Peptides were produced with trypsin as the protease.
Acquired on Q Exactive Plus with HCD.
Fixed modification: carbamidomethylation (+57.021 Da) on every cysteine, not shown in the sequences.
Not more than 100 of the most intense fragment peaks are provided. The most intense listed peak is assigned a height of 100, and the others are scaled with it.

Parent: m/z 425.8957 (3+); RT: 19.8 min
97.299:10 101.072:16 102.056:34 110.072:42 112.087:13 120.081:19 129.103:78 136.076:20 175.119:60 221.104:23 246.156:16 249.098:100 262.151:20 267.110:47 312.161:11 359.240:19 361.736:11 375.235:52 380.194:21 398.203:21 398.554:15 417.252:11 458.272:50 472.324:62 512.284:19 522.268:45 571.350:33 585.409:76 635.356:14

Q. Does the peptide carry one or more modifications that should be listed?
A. Yes, it has oxidation on M8.

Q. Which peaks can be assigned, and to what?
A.
175.12  y1
262.15  y2
375.24  y3
522.27  y4
635.36  y5
458.27  y4-64
398.20  b4-18
312.16  b6-18(2+)
102.06  a1
101.07  imm(Q)
112.09  imm(R-17)

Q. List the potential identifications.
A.
- ETKGPQIM(ox)LSR: very high, 99%
Further peaks fit a co-eluting peptide: EHILLAR [z=2] - y2 246.16, b2 267.11, y3 359.24, b3 380.19, y4 472.32, y5 585.41